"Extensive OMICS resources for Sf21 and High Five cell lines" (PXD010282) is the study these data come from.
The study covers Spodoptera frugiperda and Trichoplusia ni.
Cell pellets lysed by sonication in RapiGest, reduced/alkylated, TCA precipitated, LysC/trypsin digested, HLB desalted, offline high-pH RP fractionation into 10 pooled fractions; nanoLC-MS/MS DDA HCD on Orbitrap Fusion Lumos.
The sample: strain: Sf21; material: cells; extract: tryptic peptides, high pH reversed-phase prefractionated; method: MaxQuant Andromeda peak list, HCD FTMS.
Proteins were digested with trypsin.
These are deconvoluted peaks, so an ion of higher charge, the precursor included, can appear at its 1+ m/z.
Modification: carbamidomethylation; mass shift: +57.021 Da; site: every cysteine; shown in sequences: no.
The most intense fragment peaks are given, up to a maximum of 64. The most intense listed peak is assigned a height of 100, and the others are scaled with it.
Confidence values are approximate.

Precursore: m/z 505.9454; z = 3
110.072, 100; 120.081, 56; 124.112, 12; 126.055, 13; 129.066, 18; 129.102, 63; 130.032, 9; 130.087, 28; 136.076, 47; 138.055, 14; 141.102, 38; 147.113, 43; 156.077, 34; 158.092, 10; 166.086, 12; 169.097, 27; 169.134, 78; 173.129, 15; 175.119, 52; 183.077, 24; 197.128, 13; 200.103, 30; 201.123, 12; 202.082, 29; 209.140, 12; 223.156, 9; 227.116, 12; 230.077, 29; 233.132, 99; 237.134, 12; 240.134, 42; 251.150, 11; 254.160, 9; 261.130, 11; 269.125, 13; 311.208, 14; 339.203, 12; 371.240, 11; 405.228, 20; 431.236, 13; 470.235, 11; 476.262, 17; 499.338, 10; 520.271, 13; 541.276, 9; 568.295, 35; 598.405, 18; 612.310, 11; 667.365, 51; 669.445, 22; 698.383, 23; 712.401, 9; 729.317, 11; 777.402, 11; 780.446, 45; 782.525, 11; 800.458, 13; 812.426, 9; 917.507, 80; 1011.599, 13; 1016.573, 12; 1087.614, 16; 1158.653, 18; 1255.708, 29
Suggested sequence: M[+15.9949]LPAAVHIVHQQR
ID confidence: very high
Lower-ranked matches: none
Chemical formula: C66H110N22O17S
Error: +0.2 ppm
Peptide ends: one end was not made by the enzyme
Residues whose order the peaks leave open: M1-L2
Fragment assignments: imm H = 110.072 | y1-17 = 158.092 | y1 = 175.119 | b2-64 = 197.128 | a2 = 233.132 | PAA internal = 240.134 | b2 = 261.130 | PAAV internal = 339.203 | y3 = 431.236 | PAAVH internal = 476.262 | y4 = 568.295 | y5 = 667.365 | y6 = 780.446 | y7 = 917.507 | y8 = 1016.573 | y9 = 1087.614 | y10 = 1158.653 | y11 = 1255.708